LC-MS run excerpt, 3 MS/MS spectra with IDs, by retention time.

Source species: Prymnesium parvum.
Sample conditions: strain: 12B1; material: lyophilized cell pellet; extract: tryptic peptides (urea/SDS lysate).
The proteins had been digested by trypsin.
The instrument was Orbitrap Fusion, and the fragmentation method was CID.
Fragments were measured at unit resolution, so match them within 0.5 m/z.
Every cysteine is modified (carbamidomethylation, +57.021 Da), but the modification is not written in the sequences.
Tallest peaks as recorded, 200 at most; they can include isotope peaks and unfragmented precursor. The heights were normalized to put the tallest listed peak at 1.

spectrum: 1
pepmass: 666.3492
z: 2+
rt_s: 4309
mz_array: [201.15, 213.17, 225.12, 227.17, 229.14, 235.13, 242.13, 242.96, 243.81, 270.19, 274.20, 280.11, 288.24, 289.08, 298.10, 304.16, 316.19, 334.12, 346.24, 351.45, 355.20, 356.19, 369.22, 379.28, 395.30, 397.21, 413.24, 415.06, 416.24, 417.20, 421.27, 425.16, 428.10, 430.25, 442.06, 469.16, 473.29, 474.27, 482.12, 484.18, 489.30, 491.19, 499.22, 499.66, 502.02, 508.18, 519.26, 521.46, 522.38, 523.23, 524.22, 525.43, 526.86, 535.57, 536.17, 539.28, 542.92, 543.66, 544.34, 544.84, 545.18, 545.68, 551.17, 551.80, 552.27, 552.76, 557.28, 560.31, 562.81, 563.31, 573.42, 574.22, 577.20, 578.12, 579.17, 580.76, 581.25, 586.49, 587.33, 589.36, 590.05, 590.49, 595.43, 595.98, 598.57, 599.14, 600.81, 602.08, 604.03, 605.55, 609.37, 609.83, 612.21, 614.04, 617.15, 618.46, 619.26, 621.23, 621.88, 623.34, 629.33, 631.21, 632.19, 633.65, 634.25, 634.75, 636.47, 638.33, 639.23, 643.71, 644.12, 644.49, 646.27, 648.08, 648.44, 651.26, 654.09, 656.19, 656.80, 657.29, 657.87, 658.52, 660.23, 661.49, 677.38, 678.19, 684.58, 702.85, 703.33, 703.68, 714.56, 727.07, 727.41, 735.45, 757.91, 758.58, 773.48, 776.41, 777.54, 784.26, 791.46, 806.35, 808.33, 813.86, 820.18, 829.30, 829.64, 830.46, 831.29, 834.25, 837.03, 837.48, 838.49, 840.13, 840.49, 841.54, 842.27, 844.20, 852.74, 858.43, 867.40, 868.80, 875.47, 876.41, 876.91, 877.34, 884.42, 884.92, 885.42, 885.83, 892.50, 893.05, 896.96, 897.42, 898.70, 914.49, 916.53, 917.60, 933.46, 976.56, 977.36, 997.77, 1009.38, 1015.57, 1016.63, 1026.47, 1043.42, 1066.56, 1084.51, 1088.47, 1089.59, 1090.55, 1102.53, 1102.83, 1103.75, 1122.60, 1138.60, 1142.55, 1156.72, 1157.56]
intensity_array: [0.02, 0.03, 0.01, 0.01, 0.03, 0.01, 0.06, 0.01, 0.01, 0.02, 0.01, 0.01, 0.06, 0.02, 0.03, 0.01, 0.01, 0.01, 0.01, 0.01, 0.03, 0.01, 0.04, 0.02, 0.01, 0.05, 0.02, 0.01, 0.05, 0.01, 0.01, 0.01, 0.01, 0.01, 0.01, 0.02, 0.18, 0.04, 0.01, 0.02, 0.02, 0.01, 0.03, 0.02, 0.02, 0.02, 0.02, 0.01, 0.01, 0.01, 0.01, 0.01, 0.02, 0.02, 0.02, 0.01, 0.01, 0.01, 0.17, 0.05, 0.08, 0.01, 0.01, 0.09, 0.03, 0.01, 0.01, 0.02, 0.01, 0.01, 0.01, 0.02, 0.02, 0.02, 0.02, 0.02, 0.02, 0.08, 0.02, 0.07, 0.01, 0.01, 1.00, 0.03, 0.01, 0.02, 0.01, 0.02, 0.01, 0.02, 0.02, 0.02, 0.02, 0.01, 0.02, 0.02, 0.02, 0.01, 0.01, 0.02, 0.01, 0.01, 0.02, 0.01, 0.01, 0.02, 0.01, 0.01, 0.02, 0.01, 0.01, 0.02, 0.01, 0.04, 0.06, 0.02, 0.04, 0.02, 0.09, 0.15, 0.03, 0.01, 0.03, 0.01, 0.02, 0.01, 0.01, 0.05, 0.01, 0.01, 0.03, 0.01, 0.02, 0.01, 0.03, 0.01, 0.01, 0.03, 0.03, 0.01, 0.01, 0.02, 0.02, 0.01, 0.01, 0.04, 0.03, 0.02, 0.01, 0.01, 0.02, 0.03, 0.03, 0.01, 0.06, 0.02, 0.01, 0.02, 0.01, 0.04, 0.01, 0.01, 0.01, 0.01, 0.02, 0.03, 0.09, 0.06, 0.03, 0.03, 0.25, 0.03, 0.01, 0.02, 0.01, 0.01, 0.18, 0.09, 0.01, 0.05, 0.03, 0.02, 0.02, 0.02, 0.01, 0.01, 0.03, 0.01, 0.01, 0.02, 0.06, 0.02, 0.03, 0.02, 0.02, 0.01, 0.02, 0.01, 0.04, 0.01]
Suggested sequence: EVSVSDQLGQLR via the M+1 peak
Match probability: 0.99
Mods: none; Elemental formula: C55H95N17O21; Order not fixed by the main ion series: E1-V2, S3-V4, S5-Q7, Q10-L11
Peaks accounted for: 473.29 [y4], 916.53 [y8], 917.60 [y8 isotope], 656.80 [p-H2O^2], 551.80 [y10^2], 586.49 [y5], 589.36 [a6], 840.49 [b8-H2O], 397.21 [b4-H2O], 416.24 [y3], 1156.72 [b11], 858.43 [b8], 229.14 [b2], 298.10 [b3-H2O], 1102.53 [y10], 587.33 [y5 isotope], 201.15 [a2], 1138.60 [b11-H2O], 484.18 [b5-H2O], 1157.56 [b11 isotope], 417.20 [y3 isotope]

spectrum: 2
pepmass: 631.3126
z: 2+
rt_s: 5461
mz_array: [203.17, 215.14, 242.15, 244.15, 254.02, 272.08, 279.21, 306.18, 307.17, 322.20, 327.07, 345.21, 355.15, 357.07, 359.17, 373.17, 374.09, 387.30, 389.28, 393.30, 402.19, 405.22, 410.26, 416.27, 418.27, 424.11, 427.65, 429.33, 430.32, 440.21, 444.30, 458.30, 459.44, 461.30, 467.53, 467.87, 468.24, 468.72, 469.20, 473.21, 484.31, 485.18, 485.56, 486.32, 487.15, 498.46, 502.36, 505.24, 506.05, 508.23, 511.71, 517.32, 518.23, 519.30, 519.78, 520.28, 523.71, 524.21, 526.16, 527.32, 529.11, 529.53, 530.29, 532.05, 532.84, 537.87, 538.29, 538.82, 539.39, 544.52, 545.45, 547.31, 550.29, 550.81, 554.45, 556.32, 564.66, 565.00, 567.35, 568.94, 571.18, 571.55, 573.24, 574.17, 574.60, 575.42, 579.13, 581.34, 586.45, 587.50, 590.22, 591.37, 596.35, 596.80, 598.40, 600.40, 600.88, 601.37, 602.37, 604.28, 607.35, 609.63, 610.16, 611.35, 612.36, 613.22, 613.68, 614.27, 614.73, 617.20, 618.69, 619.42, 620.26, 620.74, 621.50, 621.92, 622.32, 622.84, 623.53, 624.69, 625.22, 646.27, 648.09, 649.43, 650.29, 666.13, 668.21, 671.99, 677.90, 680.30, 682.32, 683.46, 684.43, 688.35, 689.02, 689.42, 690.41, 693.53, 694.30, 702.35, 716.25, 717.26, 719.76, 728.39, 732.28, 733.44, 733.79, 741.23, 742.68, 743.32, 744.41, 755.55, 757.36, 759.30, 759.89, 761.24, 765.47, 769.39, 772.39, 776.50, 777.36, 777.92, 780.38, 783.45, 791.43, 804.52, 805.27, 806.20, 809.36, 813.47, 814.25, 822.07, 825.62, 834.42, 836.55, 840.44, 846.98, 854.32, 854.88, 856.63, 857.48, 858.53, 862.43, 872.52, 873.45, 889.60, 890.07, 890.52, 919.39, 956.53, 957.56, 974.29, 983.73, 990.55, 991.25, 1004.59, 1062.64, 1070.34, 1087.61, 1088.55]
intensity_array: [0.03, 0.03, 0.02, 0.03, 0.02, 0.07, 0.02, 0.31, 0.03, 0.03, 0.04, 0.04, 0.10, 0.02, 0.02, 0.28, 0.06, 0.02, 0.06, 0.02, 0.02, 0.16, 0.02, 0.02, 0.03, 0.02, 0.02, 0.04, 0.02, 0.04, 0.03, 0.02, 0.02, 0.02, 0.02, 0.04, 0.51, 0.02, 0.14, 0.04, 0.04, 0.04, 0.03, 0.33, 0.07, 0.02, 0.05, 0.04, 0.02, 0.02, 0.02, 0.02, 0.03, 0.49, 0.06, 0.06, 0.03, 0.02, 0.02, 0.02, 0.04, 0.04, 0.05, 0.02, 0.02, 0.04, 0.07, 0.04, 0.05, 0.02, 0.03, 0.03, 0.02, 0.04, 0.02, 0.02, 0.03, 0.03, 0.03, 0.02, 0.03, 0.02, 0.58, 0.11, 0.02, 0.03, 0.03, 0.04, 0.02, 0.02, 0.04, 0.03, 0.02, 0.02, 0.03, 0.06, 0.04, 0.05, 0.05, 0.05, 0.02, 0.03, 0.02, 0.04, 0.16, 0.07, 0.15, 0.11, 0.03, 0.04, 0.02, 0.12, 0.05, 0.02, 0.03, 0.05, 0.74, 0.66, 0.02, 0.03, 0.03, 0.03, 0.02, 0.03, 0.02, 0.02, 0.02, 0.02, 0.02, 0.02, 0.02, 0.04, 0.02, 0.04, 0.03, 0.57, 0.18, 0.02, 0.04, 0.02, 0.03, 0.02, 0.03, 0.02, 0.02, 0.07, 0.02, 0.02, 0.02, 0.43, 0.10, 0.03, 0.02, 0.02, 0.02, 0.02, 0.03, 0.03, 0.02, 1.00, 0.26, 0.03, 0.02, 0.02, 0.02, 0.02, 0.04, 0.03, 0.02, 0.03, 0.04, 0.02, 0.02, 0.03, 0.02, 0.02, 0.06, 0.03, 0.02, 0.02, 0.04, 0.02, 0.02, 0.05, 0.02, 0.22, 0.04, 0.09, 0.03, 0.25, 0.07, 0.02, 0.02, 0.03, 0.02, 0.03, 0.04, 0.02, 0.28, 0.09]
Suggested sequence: [+27.9949]-DAGTISGLNVMR
Match probability: 0.85
Mods: formylation on the N-terminus; Elemental formula: C51H88N16O19S; Order not fixed by the main ion series: D1-A2, G7-L8
Peaks accounted for: 776.50 [y7], 622.32 [p-H2O^2], 573.24 [b6], 689.42 [y6], 468.24 [b5-H2O], 519.30 [y4], 743.32 [b8], 486.32 [b5], 306.18 [y2], 373.17 [b4], 1087.61 [b11], 777.36 [y7 isotope], 956.53 [b10], 889.60 [y8], 690.41 [y6 isotope], 405.22 [y3], 612.36 [b7-H2O], 574.17 [b6 isotope], 355.15 [b4-H2O], 744.41 [b8 isotope], 1088.55 [b11 isotope], 957.56 [b10 isotope], 487.15 [b5 isotope], 613.22 [b7-H2O isotope], 272.08 [b3], 374.09 [b4 isotope], 857.48 [b9], 244.15 [a3], 215.14 [b2], 990.55 [y9], 840.44 [b9-NH3], 858.53 [b9 isotope]

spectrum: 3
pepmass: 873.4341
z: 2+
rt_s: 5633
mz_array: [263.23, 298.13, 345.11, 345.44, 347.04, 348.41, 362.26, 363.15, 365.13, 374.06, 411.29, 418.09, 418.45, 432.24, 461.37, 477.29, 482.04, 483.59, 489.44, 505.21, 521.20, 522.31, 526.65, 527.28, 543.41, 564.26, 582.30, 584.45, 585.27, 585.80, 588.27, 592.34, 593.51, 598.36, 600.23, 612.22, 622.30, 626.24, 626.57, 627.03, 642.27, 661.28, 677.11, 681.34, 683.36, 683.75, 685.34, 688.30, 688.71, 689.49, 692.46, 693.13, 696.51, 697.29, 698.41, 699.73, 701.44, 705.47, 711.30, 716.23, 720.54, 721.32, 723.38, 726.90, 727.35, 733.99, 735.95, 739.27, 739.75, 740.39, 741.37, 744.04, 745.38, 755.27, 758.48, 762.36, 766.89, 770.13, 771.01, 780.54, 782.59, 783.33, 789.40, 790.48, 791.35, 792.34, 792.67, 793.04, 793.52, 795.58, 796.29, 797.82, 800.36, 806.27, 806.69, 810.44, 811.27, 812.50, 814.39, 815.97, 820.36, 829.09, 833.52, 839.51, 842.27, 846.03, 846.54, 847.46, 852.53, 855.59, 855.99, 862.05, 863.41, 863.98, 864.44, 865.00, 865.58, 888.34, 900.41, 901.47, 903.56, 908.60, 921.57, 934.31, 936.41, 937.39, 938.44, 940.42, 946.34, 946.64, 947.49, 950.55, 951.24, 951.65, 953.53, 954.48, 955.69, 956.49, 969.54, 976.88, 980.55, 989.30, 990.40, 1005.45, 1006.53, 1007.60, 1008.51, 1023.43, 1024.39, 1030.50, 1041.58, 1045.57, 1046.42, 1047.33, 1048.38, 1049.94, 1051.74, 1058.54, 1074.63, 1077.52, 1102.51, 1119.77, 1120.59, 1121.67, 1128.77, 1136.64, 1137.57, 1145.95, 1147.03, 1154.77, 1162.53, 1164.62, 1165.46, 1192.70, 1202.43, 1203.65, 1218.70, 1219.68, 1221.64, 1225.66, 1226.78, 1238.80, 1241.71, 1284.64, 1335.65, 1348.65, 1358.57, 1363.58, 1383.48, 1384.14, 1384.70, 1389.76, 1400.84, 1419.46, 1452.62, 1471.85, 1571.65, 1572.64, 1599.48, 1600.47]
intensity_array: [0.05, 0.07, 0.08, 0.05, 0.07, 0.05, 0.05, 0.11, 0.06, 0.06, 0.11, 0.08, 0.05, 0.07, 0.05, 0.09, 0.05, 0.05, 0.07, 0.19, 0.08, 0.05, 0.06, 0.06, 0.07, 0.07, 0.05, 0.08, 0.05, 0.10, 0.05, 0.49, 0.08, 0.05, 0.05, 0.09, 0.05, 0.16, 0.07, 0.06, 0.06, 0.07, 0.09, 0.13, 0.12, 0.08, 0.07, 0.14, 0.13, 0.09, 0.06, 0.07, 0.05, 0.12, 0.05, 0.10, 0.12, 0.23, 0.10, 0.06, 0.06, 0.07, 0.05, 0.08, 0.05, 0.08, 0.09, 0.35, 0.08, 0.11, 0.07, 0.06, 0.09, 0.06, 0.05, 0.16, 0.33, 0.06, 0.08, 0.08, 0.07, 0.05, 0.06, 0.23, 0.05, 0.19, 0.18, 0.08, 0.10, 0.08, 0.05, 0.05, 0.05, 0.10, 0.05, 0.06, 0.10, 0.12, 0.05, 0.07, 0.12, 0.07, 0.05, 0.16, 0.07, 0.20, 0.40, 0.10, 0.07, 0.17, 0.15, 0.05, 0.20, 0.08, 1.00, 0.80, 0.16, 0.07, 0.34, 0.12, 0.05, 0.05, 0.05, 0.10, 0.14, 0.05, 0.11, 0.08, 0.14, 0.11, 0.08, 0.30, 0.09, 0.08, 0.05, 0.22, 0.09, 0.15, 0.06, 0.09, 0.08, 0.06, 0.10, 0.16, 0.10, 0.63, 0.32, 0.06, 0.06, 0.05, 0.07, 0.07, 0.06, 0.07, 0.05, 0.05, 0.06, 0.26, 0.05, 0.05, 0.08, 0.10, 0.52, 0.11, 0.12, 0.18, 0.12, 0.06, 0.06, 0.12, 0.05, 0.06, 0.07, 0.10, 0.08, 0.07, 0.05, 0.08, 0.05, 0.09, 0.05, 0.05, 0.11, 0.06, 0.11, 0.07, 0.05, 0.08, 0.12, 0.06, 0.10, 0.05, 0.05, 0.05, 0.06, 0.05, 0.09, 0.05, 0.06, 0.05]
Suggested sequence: VFDTYLGSASISCGLR
Match probability: 0.90
Mods: only the fixed ones; Elemental formula: C76H120N20O25S; Order not fixed by the main ion series: V1-D3, T4-Y5, C13-L15
Peaks accounted for: 864.44 [p-H2O^2], 1007.60 [y10], 1120.59 [y11], 592.34 [y5], 739.27 [b6], 1008.51 [y10 isotope], 950.55 [y9], 705.47 [y6], 954.48 [b9], 863.41 [y8], 505.21 [y4], 792.34 [y7], 1136.64 [b11-H2O], 626.24 [b5], 688.30 [y6-NH3], 936.41 [b9-H2O], 1137.57 [b11-H2O isotope], 1154.77 [b11], 1241.71 [b12], 1121.67 [y11 isotope], 711.30 [a6], 1571.65 [b15], 593.51 [y5 isotope], 1041.58 [b10], 721.32 [b6-H2O], 1023.43 [b10-H2O], 796.29 [b7], 598.36 [a5], 362.26 [b3], 1572.64 [b15 isotope], 937.39 [b9-H2O isotope]